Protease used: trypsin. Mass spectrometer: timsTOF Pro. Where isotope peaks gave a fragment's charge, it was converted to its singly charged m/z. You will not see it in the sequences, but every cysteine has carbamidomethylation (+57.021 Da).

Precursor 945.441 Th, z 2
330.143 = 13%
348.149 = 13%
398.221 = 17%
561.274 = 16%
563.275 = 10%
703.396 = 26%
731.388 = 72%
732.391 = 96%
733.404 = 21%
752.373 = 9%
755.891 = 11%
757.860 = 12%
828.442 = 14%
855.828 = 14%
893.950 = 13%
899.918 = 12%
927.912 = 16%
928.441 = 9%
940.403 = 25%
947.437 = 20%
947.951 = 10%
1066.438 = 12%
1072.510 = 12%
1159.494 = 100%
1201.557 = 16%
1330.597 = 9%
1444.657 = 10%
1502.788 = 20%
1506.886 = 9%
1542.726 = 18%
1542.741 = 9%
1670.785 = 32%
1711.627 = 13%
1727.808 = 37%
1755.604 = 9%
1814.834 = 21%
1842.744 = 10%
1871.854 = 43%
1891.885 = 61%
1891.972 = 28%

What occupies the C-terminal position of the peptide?
Glycine [G].

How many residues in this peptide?
Peptide length = 18 residues.

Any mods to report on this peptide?
Yes (deamidation on N8).

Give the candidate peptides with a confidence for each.
HFLYGLPN[Deamidated]EEQGGVQGSG
Confidence: fairly confident

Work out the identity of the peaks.
y(4) = 348.149, y(12) = 1159.494, b(3) = 398.221, b(6) = 731.388, b(7) = 828.442, b(9) = 1072.510, b(10) = 1201.557, b(14) = 1542.726, b(15) = 1670.785, b(16) = 1727.808, b(17) = 1814.834, y(4)-H2O = 330.143, a(6) = 703.396